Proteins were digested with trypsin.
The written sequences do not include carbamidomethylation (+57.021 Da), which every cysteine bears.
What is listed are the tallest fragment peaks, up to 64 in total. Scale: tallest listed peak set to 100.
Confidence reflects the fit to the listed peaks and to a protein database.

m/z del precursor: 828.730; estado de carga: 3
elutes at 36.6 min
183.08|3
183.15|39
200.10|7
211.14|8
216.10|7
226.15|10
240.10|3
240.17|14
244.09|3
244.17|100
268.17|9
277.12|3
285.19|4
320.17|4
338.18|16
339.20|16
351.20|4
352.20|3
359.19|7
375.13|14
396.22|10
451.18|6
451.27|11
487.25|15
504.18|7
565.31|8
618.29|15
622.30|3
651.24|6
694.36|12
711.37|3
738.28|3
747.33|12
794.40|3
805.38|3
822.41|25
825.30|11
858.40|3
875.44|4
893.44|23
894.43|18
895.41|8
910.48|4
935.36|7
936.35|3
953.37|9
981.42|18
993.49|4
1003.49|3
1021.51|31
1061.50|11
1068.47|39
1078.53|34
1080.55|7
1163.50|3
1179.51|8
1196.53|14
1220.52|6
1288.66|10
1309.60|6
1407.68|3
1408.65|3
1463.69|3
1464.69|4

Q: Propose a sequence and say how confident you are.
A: VTHLNEQAQGPIQSSFEMGADPK
Probability: 99%

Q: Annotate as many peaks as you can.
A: 244.17 [y2], 359.19 [y3], 487.25 [y5], 618.29 [y6], 747.33 [y7], 1068.47 [y10], 1196.53 [y11], 1309.60 [y12], 1463.69 [y14], 338.18 [b3], 451.27 [b4], 565.31 [b5], 694.36 [b6], 822.41 [b7], 893.44 [b8], 1021.51 [b9], 1078.53 [b10], 1288.66 [b12], 226.15 [y2-H2O], 1179.51 [y11-NH3], 320.17 [b3-H2O], 805.38 [b7-NH3], 875.44 [b8-H2O], 1003.49 [b9-H2O], 1061.50 [b10-NH3], 183.15 [int. PI-CO], 200.10 [int. QA], 211.14 [int. PI], 216.10 [int. QS], 244.09 [int. NE], 268.17 [int. GPI], 277.12 [int. FE], 339.20 [int. PIQ], 352.20 [int. THL], 375.13 [int. MGAD], 396.22 [int. QGPI], 451.18 [int. SSFE], 1464.69 [y14 M+1]

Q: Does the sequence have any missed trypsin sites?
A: It has none.

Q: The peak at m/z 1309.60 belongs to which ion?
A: The peak at m/z 1309.60 is y12: the last 12 residues (IQSSFEMGADPK), charge 1+.